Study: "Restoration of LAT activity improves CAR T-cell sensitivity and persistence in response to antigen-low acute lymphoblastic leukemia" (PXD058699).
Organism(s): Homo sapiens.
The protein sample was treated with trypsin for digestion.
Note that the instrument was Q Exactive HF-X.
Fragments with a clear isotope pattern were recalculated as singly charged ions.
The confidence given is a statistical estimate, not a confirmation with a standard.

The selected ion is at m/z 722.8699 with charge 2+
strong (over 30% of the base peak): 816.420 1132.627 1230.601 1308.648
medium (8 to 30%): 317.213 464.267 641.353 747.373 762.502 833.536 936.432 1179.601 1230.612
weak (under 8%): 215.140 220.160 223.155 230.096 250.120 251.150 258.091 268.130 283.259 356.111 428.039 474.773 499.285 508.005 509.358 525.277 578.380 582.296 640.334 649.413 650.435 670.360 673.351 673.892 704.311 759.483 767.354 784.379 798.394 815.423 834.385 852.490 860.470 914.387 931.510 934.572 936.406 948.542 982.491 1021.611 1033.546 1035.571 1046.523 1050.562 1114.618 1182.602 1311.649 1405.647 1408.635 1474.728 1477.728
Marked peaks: 1132.627 (y10-H3PO4), 816.420 (y7-H3PO4), 1230.601 (y10), 317.213 (internal-PSK(+4)), 464.267 (y4), 215.140 (b2), 220.160 (internal-SK(+4)), 1035.571 (y9-H3PO4), 914.387 (y7), 1046.523 (y8), 948.542 (y8-H3PO4), 474.773 (y8-H3PO4++)
Sequence: TLPSK(+4)PS(ph)WPSEK(+4)
Reliability: 85%
Alternative assignments: another sequence or form, probability 15%
Modified residues: a SILAC label on K5, phosphorylation on S7 and a SILAC label on K12
Elemental formula: C62H90[2H]8N15O22P
Monoisotopic mass: 1443.7251 Da
Mass error: +0.1 ppm
Cleavages seen: 4 of 11
Source protein: B-cell linker protein (BLNK, Q8WV28)
Position in protein: 135-146
Observed mass: 1443.725 Da